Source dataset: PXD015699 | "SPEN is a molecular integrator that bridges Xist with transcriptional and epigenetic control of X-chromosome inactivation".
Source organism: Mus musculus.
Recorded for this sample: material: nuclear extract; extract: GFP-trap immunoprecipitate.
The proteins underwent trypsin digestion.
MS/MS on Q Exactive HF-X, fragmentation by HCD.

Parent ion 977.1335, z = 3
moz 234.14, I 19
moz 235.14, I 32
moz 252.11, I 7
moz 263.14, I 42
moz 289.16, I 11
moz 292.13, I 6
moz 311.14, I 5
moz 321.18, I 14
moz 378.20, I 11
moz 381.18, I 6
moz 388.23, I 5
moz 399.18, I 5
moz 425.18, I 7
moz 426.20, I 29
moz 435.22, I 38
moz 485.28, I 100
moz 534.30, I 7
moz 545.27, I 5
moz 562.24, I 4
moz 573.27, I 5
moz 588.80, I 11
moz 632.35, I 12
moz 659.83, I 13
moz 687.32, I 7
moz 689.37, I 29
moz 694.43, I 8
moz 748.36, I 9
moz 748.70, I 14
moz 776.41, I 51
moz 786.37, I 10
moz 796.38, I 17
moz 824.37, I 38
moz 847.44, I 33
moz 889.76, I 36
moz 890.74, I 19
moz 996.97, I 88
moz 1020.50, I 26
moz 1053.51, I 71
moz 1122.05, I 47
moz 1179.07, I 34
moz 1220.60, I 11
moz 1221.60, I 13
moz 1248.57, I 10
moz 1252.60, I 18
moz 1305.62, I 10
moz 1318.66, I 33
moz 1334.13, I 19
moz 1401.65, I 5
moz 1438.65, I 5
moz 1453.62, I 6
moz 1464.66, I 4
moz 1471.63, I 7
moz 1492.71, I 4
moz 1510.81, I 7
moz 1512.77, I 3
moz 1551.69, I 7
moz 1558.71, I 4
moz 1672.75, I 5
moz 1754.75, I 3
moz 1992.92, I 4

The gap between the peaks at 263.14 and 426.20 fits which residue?
Measured gap 163.06 versus residue mass 163.06: a match to tyrosine (Y).

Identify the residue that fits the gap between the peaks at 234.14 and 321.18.
The two peaks differ by 87.04; this matches serine (S), residue mass 87.03.

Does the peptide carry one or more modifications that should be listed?
No modifications to list.

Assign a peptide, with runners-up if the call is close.
VYYFNHITNASQWERPSGGSTVGGSSK [0.99]

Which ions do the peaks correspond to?
mz,ion
234.14,y2
321.18,y3
378.20,y4
435.22,y5
1020.50,y12
588.80,y13²⁺
996.97,y20²⁺
1053.51,y21²⁺
1122.05,y22²⁺
1179.07,y23²⁺
1252.60,y24²⁺
1334.13,y25²⁺
889.76,y25³⁺
263.14,b2
426.20,b3
573.27,b4
687.32,b5
824.37,b6
235.14,a2
545.27,a4
796.38,a6
252.11,internal-NH
311.14,internal-YF
399.18,internal-FNH
425.18,internal-YFN
562.24,internal-YFNH